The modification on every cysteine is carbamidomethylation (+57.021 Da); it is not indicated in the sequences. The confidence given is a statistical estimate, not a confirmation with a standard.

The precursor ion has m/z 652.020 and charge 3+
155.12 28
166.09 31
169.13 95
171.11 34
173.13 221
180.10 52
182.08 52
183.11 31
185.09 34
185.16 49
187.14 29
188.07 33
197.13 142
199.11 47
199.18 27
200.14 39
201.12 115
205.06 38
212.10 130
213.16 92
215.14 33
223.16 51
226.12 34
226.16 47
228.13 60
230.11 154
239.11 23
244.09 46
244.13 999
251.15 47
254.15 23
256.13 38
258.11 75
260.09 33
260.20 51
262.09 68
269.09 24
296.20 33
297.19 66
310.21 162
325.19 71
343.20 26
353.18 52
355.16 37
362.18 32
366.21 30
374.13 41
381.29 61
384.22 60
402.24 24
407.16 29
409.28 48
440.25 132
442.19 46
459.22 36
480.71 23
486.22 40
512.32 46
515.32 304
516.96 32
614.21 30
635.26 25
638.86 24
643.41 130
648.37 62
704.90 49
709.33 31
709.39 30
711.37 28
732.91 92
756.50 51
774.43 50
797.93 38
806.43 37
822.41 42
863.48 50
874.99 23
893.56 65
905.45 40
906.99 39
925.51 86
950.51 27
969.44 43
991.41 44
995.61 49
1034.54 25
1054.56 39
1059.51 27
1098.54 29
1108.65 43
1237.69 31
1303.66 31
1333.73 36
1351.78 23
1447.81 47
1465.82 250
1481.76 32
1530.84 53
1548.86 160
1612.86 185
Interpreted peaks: y2 +KL (260.20) | y5 +PGT (515.32) | y6 +K (643.41) | y7 +I (756.50) | y8 +H (893.56) | y10 +NT (1108.65) | y11 +E (1237.69) | y14^2 +GGL (732.91) | y15^2 +M[+15.9949] (806.43) | b3 +AAS (230.11) | b4 +I (343.20) | y4-NH3^2 (201.12) | y15-CH4SO^2 (774.43) | b3-H2O (212.10) | b4-H2O (325.19) | b14-H2O^2 (711.37) | internal GGL (228.13) | internal PGT (256.13) | internal M[+15.9949]GG (262.09) | internal KPGT (384.22)
Candidate peptides:
1. AASIM[+15.9949]GGLENTHIKPGTKL (99%)
Calculated monoisotopic mass: 1953.0353 Da; Matched intensity: 24%; Bonds covered: 10 of 18; Order taken from the database: A1-S3, G6-L8, N10-T11, P15-T17, K18-L19

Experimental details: The biological source of the sample is Caenorhabditis elegans. Recorded for this sample: strain: syp-4::ha(ie29); gfp::cosa-1(meIs8); genotype: HA-tagged SYP-4, GFP-tagged COSA-1; material: meiotic nuclei from germline; time: young adult (48 hours after L1); medium: peptone-enriched nematode growth medium with E. coli OP50; treatment: bait: anti-HA antibody (SYP-4::HA); extract: anti-HA immunoprecipitation, in-gel digestion. Protease: chymotrypsin.